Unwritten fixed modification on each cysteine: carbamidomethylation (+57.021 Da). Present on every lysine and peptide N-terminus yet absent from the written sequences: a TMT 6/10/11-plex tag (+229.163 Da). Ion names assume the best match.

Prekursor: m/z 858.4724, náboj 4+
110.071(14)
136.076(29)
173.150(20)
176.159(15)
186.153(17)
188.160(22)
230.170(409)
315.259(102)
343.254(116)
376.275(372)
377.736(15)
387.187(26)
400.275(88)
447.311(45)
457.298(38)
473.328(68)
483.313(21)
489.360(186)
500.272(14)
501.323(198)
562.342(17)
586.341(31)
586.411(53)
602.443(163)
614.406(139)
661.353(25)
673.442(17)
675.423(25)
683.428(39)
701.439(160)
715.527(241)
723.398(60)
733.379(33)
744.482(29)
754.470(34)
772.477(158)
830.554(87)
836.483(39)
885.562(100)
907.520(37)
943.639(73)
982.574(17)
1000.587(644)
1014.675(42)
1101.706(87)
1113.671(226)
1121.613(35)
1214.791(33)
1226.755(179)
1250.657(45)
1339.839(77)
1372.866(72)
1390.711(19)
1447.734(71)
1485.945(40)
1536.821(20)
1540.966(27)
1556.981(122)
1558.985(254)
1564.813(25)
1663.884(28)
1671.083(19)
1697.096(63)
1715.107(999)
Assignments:
- imm. H, 110.07
- imm. Y, 136.08
- intact tag, 230.17
- y1, 376.28
- y2, 447.31
- y3, 562.34
- b3, 586.34
- b10 2+, 661.35
- y4, 675.42
- b4, 723.40
- b12 2+, 733.38
- b5, 836.48
- b6, 907.52
- b8, 1121.61
- b9, 1250.66
- b11-H2O, 1390.71
- b12-H2O, 1447.73
- y27 2+, 1536.82
- b13, 1564.81
- b14, 1663.88
Interpretation: ELNHLAVDEASGVVYLGAVNALYQLDAK
Assignment confidence: 0.90
Formula: C149[13C]8H250N36[15N]2O47; Monoisotopic mass: 3429.8550 Da; Error: +1.6 ppm; Explained intensity: 21%; Neutral mass: 3429.860 Da; Order taken from the database: L2-N3, V7-D8, S11-G12, Y15-Q24

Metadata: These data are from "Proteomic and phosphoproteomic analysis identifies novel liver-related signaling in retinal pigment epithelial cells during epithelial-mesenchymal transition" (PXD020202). Source species: Homo sapiens. The study examines early signaling and protein abundance changes during epithelial-mesenchymal transition of human induced pluripotent stem cell-derived retinal pigment epithelium monolayers. EMT was induced by enzymatic dissociation or by co-treatment with TGF-beta and TNF-alpha, and the proteome and phosphoproteome were measured at 1 hour and 12 hours. Ten samples were multiplexed with TMT 10-plex. The sample: strain: hiPSC-derived retinal pigment epithelium (from IMR-90 fibroblast iPSCs); material: cells. Digestion was done with trypsin. Instrument used: Q Exactive. Where isotope peaks gave a fragment's charge, it was converted to its singly charged m/z.